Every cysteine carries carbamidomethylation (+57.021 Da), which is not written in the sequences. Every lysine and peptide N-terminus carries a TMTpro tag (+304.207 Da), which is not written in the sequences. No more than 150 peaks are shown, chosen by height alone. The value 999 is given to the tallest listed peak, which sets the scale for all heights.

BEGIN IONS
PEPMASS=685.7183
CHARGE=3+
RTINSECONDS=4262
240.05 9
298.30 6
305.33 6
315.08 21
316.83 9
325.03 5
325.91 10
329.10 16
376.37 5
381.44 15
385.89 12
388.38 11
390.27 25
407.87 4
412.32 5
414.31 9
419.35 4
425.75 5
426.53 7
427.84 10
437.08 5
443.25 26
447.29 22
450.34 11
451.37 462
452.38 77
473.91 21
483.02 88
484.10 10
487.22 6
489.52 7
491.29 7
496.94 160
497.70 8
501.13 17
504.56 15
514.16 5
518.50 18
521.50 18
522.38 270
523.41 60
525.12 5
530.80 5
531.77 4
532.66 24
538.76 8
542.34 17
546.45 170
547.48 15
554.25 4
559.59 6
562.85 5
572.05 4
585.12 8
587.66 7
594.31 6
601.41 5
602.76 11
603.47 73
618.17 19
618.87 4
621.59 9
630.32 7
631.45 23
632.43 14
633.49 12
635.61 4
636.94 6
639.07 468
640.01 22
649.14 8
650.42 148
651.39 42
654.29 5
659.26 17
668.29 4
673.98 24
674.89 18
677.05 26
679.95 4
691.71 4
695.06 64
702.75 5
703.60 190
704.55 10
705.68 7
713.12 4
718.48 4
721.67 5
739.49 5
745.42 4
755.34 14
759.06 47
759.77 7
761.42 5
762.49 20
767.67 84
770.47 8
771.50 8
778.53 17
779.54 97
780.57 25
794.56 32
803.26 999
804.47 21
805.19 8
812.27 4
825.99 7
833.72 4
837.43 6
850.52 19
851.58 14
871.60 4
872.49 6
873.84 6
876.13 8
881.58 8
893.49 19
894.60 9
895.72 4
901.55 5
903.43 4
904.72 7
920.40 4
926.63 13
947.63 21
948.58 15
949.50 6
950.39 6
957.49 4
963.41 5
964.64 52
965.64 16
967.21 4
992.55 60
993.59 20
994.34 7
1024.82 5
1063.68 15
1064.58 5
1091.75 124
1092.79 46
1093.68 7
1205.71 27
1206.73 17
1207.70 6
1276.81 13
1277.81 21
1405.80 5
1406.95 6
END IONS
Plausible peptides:
1) GGVIM[+15.9949]DVVNAEQAK - 99%
PTMs: oxidation on M5
Molecular formula: C76[13C]14H153N19[15N]4O28S
Error: +0.2 ppm
Explained intensity: 73%
Bonds covered: 10 of 13
Source protein: Pyridoxal 5'-phosphate synthase subunit PdxS (pdxS, A0A5P2D791)
Residues: 31-44
Protein's organism: Streptomyces venezuelae
Residues the ladder does not order: G1-I4
Explained peaks: 447.29 b6++, 451.37 y1, 452.38 y1 13C, 483.02 y6++, 496.94 b7++, 522.38 y2, 546.45 b8++, 631.45 b4, 639.07 b10++, 650.42 y3, 651.39 y3 13C, 703.60 b11++, 767.67 b12++, 779.54 y4, 780.57 y4 13C, 803.26 b13++, 947.63 y6-NH3, 948.58 y6-NH3 13C, 964.64 y6, 965.64 y6 13C, 992.55 b7, 993.59 b7 13C, 1091.75 b8, 1092.79 b8 13C, 1205.71 b9, 1206.73 b9 13C, 1277.81 y9

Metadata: organism=Streptomyces venezuelae. Recorded for this sample: strain: NRRL B-65442; material: mycelium from agar colonies; time: 5 days; mixed channels: wild type and mtrA deletion, each on MYM agar and R2YE agar; genome: NZ_CP018074.1. For digestion, trypsin was used. Acquisition: CID on Orbitrap Eclipse. MS2 resolution: low (0.5 m/z tolerance).